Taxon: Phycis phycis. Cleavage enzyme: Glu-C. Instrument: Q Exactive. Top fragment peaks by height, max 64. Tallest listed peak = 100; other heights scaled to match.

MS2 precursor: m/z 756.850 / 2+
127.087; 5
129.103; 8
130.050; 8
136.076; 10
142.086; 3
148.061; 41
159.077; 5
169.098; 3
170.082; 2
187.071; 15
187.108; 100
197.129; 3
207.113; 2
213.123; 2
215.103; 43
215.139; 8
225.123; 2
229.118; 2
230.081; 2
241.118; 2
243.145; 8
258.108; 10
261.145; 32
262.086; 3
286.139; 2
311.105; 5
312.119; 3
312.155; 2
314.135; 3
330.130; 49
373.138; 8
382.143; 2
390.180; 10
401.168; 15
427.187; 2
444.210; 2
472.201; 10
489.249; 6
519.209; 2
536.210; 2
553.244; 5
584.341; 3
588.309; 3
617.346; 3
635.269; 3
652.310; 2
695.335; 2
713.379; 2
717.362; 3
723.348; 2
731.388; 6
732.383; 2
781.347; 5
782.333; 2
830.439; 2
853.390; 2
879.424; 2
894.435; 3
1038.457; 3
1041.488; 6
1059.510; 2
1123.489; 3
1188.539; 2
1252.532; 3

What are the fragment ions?
148.061 -> y1+ +E, 261.145 -> y2+ +L, 390.180 -> y3+ +E, 489.249 -> y4+ +V, 617.346 -> y5+ +K, 731.388 -> y6+ +N, 1041.488 -> y8+ +YM(+15.99), 215.103 -> b2+ +DV, 330.130 -> b3+ +D, 401.168 -> b4+ +A, 472.201 -> b5+ +A, 635.269 -> b6+ +Y, 1123.489 -> b10+, 1252.532 -> b11+ +E, 130.050 -> y1-H2O+, 713.379 -> y6-H2O+, 312.119 -> b3-H2O+, 1059.510 -> b10-CH4SO+, 553.244 -> b10-H2O++, 1188.539 -> b11-CH4SO+, 187.108 -> a2+, 444.210 -> a5+, 159.077 -> internal DA-CO, 187.071 -> internal DA, 229.118 -> internal VE, 243.145 -> internal NK, 258.108 -> internal DAA, 262.086 -> internal M(+15.99)N, 286.139 -> internal VDA, 311.105 -> internal YM(+15.99), 382.143 -> internal AYM(+15.99), 136.076 -> imm(Y), 732.383 -> y6+ M+1

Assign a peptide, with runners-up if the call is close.
DVDAAYM(+15.99)NKVELE (0.99)

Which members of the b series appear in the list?
b2, b3, b4, b5, b6, b10 and b11.

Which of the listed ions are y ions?
y1, y2, y3, y4, y5, y6 and y8.